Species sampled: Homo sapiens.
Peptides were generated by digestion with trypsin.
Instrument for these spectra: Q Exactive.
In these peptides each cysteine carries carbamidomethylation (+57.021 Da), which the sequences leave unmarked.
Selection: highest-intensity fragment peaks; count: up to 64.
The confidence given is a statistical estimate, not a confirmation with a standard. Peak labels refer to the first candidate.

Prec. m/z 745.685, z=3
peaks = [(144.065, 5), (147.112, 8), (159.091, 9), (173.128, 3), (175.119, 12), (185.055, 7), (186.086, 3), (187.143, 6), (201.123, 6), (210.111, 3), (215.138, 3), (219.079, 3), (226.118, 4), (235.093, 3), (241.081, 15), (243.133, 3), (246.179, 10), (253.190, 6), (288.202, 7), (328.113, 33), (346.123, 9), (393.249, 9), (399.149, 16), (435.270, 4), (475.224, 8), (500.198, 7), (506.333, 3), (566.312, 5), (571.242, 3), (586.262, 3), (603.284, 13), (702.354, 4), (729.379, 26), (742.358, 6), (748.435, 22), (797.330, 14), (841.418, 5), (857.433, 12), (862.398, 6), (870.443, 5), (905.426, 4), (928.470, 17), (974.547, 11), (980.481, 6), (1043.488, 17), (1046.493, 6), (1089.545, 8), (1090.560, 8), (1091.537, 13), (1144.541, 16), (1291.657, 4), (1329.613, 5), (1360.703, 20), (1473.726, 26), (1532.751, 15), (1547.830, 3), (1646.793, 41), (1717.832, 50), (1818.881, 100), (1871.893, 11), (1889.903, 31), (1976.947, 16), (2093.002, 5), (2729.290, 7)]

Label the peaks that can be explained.
ion	m/z
y16	1818.881
y15	1717.832
y14	1646.793
b3-H2O	328.113
y17	1889.903
internal PEIELF	729.379
y11	1360.703
y18	1976.947
b4-H2O	399.149
b2-H2O	241.081
y13	1532.751
y8	974.547
y17-H2O	1871.893
y2	246.179
y3	393.249
b3	346.123
y1	147.112
b5-H2O	500.198
y19++	1046.493
b1	144.065
y4	506.333
internal EI-CO	215.138
internal EI	243.133
internal AN	186.086

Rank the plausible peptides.
(ac)-TDSATANGDDRDPEIELFVK
Confidence: very strong

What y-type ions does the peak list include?
y1, y2, y3, y4, y8, y11, y13, y14, y15, y16, y17, y18 and y19.

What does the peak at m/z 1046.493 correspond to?
The peak at m/z 1046.493 is the ion y19++, which here means the last 19 residues (DSATANGDDRDPEIELFVK), charge 2+.

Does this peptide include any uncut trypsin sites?
Cleavage was missed after R11, for a total of 1.